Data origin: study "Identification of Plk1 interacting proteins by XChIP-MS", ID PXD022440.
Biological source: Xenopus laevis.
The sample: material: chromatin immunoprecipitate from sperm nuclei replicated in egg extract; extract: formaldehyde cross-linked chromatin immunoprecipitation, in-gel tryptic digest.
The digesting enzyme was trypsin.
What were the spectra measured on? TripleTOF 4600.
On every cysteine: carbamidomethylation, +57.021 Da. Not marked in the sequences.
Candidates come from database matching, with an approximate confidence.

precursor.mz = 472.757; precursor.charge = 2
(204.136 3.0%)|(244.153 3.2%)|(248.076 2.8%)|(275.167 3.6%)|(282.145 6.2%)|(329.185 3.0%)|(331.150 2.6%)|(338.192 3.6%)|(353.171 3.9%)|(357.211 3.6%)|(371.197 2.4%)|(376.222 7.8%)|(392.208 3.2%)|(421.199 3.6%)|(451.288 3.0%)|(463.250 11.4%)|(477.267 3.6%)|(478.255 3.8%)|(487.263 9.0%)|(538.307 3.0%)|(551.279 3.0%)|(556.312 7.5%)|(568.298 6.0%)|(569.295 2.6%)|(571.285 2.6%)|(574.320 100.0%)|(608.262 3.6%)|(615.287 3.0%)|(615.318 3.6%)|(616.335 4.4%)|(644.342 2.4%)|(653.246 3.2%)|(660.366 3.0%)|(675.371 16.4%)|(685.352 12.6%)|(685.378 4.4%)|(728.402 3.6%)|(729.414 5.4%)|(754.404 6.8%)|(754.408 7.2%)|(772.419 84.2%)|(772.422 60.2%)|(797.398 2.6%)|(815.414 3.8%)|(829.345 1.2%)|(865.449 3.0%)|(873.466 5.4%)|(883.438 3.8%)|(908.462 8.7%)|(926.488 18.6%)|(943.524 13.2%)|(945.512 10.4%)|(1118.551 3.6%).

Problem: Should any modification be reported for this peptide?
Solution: None.

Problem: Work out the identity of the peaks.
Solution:
mz,ion
204.14,y2
275.17,y3
329.19,y7-H2O++
338.19,y7++
371.20,b4
376.22,y4
477.27,y5
551.28,b6-H2O
556.31,y6-H2O
569.30,b6
574.32,y6
675.37,y7
754.41,y8-H2O
772.42,y8
873.47,y9

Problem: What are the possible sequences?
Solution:
1. ATPTPTTAGK	99%

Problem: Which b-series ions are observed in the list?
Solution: b4 and b6.

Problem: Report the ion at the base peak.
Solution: The peak at m/z 574.320 belongs to y6, i.e. the last 6 residues (PTTAGK), charge 1+.

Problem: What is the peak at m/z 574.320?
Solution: m/z 574.320 is due to y6, that is, the last 6 residues (PTTAGK), charge 1+.

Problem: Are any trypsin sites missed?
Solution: There are none.